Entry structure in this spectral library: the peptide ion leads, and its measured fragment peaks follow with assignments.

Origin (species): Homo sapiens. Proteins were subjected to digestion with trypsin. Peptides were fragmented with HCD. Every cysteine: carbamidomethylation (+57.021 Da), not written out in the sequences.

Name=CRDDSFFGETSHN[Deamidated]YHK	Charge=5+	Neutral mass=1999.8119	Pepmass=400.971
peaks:
102.06|56 E immonium
110.07|110 H immonium
120.08|999 F immonium
129.10|124 y1-H2O
130.09|71 y1-NH3
136.08|189 Y immonium
137.12|34
143.12|39
147.11|169 y1
155.13|55
156.08|30
159.08|35 internal-GE-CO
167.08|279
175.12|32
185.09|50
187.07|37 internal-GE
207.11|170 internal-SF-CO
215.08|88
221.13|98
225.10|32 internal-SH
229.12|63
233.10|62
235.11|39 internal-SF
243.08|52
249.16|28
253.09|80 internal-HN[Deamidated]
269.65|47
283.14|28
301.13|42 internal-YH
302.19|52
310.18|369
317.62|30 b5++
338.18|79
341.16|30
350.16|29 y5++
356.16|45
368.15|50
369.14|61
377.15|65
415.28|29
416.15|28 internal-HN[Deamidated]Y
418.69|53
425.20|295
435.20|33 y7-H2O++
444.20|76 y7++
447.24|47 y3
476.20|64
482.76|37
489.27|31
499.72|45 y8-H2O++
528.23|77 y9-H2O++
532.28|31
536.25|187
537.24|163 y9++
538.29|266
547.19|99 b4
549.74|83
562.26|55 y4
569.30|165
616.21|73 b5-H2O
631.35|36
634.22|237 b5
699.31|98
781.29|84 b6
END
Reliability: firm, 99%